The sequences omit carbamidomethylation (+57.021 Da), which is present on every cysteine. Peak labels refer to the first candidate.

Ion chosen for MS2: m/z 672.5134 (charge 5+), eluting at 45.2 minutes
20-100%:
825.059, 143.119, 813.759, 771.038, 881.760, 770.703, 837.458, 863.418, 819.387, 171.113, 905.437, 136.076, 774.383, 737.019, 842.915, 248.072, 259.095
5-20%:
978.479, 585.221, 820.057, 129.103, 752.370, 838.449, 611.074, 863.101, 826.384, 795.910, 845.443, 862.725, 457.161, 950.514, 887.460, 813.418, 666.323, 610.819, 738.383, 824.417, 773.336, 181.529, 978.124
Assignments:
mz,ion
837.458,y7
774.383,y12++
842.915,y13++
737.019,y17+++
770.703,y18+++
825.059,y19+++
881.760,y21+++
905.437,y22+++
171.113,b2
773.336,b8
143.119,a2
259.095,internal EE
136.076,immonium Y
771.038,y18+++ 13C
Top candidate: AVEETDAGLYTCNLHHHYCHLYESLAVR
Conf.: 90%
Modifications: only the fixed ones
Chemical formula: C146H216N42O46S2
Theoretical neutral mass: 3357.5295 Da
Error: +0.3 ppm
Matched intensity: 53%
Cleavages seen: 10 of 27
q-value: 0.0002
Precursor neutral mass: 3357.531 Da
Residues the ladder does not order: A1-V2, E3-D6, C12-H15, H17-L21, Y22-R28

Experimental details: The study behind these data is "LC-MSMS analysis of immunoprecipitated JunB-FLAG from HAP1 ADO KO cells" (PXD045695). The origin of the sample is Homo sapiens. The peptides come from proteins digested with trypsin. Mass spectrometer Orbitrap Eclipse, fragmentation HCD.